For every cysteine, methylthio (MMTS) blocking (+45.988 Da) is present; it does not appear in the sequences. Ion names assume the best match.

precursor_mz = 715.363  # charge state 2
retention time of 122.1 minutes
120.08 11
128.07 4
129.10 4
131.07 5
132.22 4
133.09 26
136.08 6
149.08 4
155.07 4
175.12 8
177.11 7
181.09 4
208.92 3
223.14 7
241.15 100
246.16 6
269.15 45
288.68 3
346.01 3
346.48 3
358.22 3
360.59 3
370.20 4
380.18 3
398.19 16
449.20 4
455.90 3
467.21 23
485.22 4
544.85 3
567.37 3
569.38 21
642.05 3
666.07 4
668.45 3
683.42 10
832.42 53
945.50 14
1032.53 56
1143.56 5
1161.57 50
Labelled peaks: a1 = 128.07, y1 = 175.12, a2 = 241.15, y2 = 246.16, b2 = 269.15, a3 = 370.20, b3-H2O = 380.18, b3 = 398.19, b4-H2O = 467.21, b4 = 485.22, y5 = 569.38, y6 = 683.42, y7 = 832.42, y8 = 945.50, y9 = 1032.53, y10-H2O = 1143.56, y10 = 1161.57
Peptide call: [Delta:H(2)C(2)]-ELESICNPIIAR
P(correct): 80%

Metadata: The specimen is from Marchantia polymorpha. The digest was prepared with trypsin. The fragmentation method was HCD, and the measurements were made on Orbitrap Exploris 480.